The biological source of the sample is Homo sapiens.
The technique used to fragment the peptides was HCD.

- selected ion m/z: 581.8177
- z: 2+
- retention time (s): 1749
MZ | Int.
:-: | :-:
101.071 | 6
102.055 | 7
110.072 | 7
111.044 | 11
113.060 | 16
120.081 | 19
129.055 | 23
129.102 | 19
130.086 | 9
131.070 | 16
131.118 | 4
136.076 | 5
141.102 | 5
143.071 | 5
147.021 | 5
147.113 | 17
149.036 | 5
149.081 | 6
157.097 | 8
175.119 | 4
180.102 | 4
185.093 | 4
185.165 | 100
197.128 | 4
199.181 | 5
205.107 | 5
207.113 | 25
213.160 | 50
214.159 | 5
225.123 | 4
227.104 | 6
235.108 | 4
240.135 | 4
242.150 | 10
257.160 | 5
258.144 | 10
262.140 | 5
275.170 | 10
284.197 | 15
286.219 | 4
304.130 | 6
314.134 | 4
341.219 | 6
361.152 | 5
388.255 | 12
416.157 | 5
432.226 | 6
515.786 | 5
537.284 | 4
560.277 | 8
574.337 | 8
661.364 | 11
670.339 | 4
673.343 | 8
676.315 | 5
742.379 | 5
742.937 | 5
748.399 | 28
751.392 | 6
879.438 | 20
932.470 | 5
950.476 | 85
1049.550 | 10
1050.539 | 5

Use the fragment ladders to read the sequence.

Since the precursor at m/z 581.8177 has charge 2+, its neutral mass is 1161.621 Da.

y ladder from the C-terminus, baseline water + proton = 19.018:
y1 147.113: +128.095 = K
y2 275.170: +128.057 = Q
y3 388.255: +113.085 = L/I
y4 574.337: +186.082 = W
y5 661.364: +87.027 = S
y6 748.399: +87.035 = S
y7 879.438: +131.039 = M
y8 950.476: +71.038 = A
y9 1049.550: +99.074 = V
Final y -> MH+: 113.08 = L/I

The b series goes from the N-terminus, and its starting value is a proton (1.007):
b2 213.160: +212.153 = a gap (could be L/I + V, in either order)
b3 284.197: +71.037 = A

The peptide comes out as IVAMSSWLQK, calculated mass 1161.622 Da. Caveat: nothing in these steps tells L from I.

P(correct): 0.99
Interpreted peaks:
147.113	y1
275.170	y2
388.255	y3
574.337	y4
661.364	y5
748.399	y6
879.438	y7
950.476	y8
1049.550	y9
213.160	b2
284.197	b3
129.102	y1-H2O
130.086	y1-NH3
257.160	y2-H2O
258.144	y2-NH3
932.470	y8-H2O
185.165	a2
242.150	internal-LQ
361.152	internal-SSW
101.071	Q immonium